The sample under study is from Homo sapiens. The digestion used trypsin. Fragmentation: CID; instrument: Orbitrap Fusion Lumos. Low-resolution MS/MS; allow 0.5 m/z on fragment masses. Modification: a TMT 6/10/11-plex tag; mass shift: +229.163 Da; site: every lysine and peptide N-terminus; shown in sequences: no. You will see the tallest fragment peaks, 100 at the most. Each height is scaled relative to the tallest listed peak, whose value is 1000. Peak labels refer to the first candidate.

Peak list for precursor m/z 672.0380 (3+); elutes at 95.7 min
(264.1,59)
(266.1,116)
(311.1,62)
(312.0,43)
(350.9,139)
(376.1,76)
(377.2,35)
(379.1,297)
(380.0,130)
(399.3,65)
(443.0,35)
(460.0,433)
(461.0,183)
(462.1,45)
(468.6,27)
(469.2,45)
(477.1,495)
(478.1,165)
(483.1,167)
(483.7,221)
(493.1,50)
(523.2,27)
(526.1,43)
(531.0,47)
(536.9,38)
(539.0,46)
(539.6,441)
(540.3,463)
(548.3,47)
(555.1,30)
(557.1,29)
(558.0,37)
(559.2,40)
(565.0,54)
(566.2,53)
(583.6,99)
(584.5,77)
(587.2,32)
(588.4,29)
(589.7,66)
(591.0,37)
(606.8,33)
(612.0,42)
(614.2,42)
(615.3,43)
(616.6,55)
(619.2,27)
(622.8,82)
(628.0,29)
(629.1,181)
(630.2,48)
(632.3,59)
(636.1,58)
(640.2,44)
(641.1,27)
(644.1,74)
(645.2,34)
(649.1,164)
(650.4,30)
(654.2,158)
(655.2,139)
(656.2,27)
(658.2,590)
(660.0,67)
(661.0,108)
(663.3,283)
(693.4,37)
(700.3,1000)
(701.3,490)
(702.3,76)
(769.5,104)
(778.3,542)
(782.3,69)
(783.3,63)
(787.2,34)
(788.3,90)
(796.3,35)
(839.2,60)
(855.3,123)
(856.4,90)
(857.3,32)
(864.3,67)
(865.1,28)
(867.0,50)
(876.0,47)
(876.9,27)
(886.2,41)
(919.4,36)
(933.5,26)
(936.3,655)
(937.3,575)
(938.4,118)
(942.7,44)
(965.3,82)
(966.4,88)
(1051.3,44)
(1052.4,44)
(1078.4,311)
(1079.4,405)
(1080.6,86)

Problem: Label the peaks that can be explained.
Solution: 460.0: y4; 461.0: y4 M+1; 531.0: y5; 539.6: b9++; 629.1: b4; 630.2: b4 M+1; 700.3: b5; 701.3: b5 M+1; 778.3: b15++; 782.3: y8; 839.2: y9; 936.3: y10; 965.3: b8; 1078.4: b9

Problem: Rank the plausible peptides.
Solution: TVQAAPPALPGPPGAPVNM
ID confidence: 0.99

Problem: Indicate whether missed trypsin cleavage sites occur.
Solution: Missed sites: 0.

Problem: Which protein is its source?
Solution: Protein transport protein Sec16A (SEC16A, O15027), residues 2163 to 2181.